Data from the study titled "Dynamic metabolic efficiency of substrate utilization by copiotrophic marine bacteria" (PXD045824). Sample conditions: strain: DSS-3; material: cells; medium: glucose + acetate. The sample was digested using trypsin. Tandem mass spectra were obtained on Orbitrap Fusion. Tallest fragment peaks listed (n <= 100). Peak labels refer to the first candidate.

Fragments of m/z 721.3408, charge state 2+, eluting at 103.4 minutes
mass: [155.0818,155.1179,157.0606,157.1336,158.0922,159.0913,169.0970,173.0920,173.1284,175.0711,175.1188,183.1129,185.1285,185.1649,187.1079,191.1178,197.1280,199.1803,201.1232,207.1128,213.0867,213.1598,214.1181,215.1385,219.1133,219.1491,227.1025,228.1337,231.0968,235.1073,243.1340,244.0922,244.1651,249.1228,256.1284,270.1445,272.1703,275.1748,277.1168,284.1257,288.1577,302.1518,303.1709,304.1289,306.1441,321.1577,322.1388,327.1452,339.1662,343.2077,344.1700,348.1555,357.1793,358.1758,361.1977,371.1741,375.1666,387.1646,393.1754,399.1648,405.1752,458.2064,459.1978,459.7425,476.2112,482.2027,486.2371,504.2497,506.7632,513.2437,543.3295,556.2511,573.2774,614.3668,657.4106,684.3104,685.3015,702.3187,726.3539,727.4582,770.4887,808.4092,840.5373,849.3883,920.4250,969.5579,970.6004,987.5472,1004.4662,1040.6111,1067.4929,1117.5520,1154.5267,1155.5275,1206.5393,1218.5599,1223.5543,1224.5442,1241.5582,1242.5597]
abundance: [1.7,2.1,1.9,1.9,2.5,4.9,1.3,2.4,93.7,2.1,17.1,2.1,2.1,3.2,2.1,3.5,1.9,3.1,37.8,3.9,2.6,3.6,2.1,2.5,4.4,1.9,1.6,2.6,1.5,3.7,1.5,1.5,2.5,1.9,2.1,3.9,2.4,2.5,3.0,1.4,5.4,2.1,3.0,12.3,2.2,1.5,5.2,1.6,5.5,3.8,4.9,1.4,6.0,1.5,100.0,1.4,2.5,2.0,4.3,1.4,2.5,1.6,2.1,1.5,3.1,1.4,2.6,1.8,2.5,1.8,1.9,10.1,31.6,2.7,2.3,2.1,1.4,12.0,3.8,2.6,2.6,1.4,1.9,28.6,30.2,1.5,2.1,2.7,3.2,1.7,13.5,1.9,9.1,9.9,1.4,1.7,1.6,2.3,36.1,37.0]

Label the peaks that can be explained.
175.1188 = y1+, 361.1977 = y2+, 573.2774 = y4+, 702.3187 = y5+, 849.3883 = y6+, 920.4250 = y7+, 1067.4929 = y8+, 1154.5267 = y9+, 1241.5582 = y10+, 201.1232 = b2+, 288.1577 = b3+, 158.0922 = y1-NH3+, 344.1700 = y2-NH3+, 459.1978 = y3-NH3+, 556.2511 = y4-NH3+, 684.3104 = y5-H2O+, 1223.5543 = y10-H2O+, 183.1129 = b2-H2O+, 270.1445 = b3-H2O+, 357.1793 = b4-H2O+, 504.2497 = b5-H2O+, 173.1284 = a2+, 157.0606 = int SS-H2O, 169.0970 = int VS-H2O, 175.0711 = int SS, 187.1079 = int VS, 191.1178 = int FA-CO, 207.1128 = int SF-CO, 213.0867 = int PD, 219.1133 = int FA, 227.1025 = int EP, 235.1073 = int SF, 249.1228 = int FE-CO, 277.1168 = int FE, 304.1289 = int SSF-H2O, 306.1441 = int SFA, 322.1388 = int SSF, 348.1555 = int AFE, 393.1754 = int SSFA, 399.1648 = int PDW, 159.0913 = imm W, 1155.5275 = y9+ M+1, 1242.5597 = y10+ M+1

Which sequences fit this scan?
TVSSFAFEPDWR
Est. probability: 99%
Other candidates: none in contention

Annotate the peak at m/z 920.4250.
The annotation at m/z 920.4250 is y7+, which stands for the last 7 residues (AFEPDWR), charge 1+.

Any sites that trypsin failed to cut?
No.

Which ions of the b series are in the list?
b2 and b3.